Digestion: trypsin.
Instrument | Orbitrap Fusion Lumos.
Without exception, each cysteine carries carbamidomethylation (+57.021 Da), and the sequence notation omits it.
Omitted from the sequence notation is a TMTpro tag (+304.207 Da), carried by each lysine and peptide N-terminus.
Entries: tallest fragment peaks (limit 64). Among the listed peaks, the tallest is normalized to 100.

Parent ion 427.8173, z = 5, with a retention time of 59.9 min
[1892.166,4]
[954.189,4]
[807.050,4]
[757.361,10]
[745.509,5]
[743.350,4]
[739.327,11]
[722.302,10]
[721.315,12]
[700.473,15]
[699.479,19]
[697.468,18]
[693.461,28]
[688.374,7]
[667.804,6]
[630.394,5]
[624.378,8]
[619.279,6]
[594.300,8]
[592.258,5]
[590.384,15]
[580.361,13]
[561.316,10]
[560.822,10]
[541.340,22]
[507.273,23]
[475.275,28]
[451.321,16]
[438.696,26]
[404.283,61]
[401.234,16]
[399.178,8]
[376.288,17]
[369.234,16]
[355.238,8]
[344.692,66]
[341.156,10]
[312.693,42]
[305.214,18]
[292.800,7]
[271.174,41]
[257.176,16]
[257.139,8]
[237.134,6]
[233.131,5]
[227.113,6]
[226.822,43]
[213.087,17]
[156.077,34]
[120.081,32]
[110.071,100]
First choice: VHM(ox)LPDFVHFNHNAH (prob. 99%)
Mods: oxidation on M3; Theoretical neutral mass: 2134.0492 Da; Bond coverage: 12 of 14; Protein: Cytochrome c3 (Bd1607, Q6MMM0); Location: 116-130; Stretches of unproven order: F7-V8, N11-H12
Marked peaks: [(110.071, "immonium H"), (120.081, "immonium F"), (156.077, "y1"), (213.087, "PD internal"), (227.113, "y2"), (237.134, "VH internal"), (271.174, "b2 2+"), (292.800, "y7 3+"), (305.214, "whole tag"), (341.156, "y3"), (344.692, "b3 2+"), (376.288, "a1"), (399.178, "HFN internal"), (401.234, "b4 2+"), (404.283, "b1"), (438.696, "y7 2+"), (507.273, "b6 2+"), (541.340, "b2"), (592.258, "y5"), (619.279, "y10 2+"), (624.378, "b3-CH4SO"), (667.804, "y11 2+"), (688.374, "b3"), (722.302, "y6-NH3"), (739.327, "y6"), (743.350, "PDFVHF internal")]